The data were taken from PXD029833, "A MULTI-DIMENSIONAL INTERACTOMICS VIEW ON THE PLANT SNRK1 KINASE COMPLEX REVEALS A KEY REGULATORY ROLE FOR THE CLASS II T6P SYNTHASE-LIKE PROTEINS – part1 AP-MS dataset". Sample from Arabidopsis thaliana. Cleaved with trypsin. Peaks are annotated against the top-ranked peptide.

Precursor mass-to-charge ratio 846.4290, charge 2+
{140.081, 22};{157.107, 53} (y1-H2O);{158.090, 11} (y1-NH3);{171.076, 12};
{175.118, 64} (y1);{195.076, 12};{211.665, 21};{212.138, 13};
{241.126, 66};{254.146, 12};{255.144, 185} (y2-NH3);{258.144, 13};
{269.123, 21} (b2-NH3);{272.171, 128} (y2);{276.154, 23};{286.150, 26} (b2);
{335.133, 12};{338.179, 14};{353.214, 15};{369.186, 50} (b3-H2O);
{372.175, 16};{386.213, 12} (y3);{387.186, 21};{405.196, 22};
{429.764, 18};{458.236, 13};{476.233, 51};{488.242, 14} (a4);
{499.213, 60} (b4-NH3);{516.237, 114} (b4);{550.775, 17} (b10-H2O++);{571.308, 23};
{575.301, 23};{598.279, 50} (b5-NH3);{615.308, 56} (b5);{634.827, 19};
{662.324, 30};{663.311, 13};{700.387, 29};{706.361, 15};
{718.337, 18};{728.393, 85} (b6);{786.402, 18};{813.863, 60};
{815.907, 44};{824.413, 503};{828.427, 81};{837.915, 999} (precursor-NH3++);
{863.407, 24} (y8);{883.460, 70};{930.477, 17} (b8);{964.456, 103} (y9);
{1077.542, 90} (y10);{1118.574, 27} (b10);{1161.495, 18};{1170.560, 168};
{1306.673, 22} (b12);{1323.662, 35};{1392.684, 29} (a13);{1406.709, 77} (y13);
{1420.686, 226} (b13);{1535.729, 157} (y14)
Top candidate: RETEVITTSTSTNPR
Confidence in the match: almost certain, 99%
Molecular formula: C68H118N22O28
Calculated mass: 1690.8486 Da
Intensity explained: 64%
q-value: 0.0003